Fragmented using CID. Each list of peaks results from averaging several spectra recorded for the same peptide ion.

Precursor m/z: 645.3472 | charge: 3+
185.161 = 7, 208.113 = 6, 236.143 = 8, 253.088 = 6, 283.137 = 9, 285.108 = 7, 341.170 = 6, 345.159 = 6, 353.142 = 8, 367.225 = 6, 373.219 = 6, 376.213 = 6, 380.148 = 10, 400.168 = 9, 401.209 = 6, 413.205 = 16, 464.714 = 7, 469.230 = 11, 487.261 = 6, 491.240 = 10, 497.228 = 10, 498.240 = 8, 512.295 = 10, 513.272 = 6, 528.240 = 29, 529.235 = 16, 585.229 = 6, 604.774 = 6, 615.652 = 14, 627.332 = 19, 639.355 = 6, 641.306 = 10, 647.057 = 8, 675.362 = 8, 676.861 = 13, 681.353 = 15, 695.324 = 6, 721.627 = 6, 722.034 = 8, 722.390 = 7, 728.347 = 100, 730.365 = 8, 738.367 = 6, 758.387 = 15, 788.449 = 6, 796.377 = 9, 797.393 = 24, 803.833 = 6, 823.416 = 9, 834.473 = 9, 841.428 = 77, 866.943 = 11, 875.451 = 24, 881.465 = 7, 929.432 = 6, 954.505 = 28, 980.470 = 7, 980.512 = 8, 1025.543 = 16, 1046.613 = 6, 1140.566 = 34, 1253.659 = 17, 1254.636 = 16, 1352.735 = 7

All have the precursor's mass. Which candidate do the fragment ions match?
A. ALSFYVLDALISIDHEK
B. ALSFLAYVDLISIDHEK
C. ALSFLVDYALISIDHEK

Answer: A

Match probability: 99%
Identified fragments: internal-DH 253.088, internal-YVL 376.213, b4-H2O 401.209, y3 413.205, y8-NH3^2+ 469.230, internal-YVLD 491.240, internal-SFYV 497.228, y9^2+ 513.272, y4 528.240, y4 isotope 529.235, y11^2+ 627.332, parent-H2O^3+ 639.355, y5 641.306, y12^2+ 676.861, b6 681.353, y6 728.347, y13^2+ 758.387, y7-H2O 823.416, y7 841.428, y15-NH3^2+ 866.943, y15^2+ 875.451, y8 954.505, b9 980.512, y9 1025.543, y10 1140.566, y11 1253.659, y12 1352.735